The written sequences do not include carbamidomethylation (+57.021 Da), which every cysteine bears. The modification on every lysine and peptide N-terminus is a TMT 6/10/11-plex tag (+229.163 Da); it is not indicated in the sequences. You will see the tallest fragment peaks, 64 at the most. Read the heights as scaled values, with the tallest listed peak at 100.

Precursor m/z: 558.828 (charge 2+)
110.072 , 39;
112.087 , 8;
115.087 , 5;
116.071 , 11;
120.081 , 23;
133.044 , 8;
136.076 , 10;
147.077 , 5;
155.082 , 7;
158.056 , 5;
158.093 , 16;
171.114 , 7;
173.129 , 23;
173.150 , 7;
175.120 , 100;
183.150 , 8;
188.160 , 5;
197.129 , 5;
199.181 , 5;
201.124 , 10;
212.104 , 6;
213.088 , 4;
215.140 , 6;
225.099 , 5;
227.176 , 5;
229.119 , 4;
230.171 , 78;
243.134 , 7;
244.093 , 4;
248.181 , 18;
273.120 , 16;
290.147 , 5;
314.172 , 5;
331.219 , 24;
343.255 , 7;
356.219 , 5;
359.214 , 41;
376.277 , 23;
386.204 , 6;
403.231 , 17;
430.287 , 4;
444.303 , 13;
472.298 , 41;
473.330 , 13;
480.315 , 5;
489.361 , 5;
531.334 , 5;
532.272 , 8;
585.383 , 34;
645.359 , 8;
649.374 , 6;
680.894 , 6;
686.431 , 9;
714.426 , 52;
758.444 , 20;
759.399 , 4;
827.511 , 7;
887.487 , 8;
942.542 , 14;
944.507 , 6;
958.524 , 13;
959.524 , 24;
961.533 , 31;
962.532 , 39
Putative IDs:
- ELLELN(deam)R (tentative)
- EILEIN(deam)R (tentative)
Measured neutral mass: 1115.641 Da
Explained peaks, taking the likeliest candidate: 112.087: immonium R-17, 158.093: y1-17, 175.120: y1, 199.181: int LL-28, 201.124: int LN(deam)-28, 215.140: int LE-28, 227.176: int LL, 229.119: int LN(deam), 230.171: whole tag, 243.134: int LE, 273.120: y2-17, 290.147: y2, 331.219: a1, 356.219: int LLE, 359.214: b1, 386.204: y3-17, 403.231: y3, 444.303: a2, 472.298: b2, 532.272: y4, 585.383: b3, 645.359: y5, 686.431: a4, 714.426: b4, 758.444: y6, 827.511: b5, 942.542: b6

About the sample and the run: The sample was taken from Mus musculus. Sample details: strain: C57BL/6J; material: pancreatic islets.